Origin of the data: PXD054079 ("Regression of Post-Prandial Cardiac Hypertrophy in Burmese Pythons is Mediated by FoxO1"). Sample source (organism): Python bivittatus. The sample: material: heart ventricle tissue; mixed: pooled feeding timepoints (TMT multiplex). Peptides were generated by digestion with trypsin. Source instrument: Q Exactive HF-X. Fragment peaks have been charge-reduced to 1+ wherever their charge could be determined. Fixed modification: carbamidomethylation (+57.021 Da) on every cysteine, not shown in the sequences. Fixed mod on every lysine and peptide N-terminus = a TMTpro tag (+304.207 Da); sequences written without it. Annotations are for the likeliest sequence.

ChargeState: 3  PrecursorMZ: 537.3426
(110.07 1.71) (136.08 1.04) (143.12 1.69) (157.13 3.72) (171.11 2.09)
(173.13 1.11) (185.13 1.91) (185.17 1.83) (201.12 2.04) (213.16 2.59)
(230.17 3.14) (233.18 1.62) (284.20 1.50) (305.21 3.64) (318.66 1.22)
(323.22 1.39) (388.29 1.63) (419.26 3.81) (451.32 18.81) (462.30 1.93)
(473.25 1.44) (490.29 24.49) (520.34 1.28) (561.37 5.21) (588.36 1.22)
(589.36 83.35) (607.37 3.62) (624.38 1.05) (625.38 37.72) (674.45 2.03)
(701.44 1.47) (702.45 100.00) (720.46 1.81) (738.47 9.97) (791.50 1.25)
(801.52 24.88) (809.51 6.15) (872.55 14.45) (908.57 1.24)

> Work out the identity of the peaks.
  451.32 y1
  625.38 y3
  738.47 y4
  809.51 y5
  908.57 y6
  419.26 b1
  490.29 b2
  589.36 b3
  702.45 b4
  801.52 b5
  872.55 b6
  520.34 y2-H2O
  607.37 y3-H2O
  720.46 y4-H2O
  791.50 y5-H2O
  462.30 a2
  561.37 a3
  674.45 a4
  143.12 internal AV-CO
  157.13 internal AL-CO
  171.11 internal AV
  173.13 internal LS-CO
  185.13 internal AL
  185.17 internal VI-CO
  201.12 internal LS
  213.16 internal VI
  284.20 internal AVI
  305.21 tag ion

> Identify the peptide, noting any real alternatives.
NAVIVALSSK (prob. 0.99)

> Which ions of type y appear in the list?
y1, y3, y4, y5 and y6.

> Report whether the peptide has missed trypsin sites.
No missed cleavages.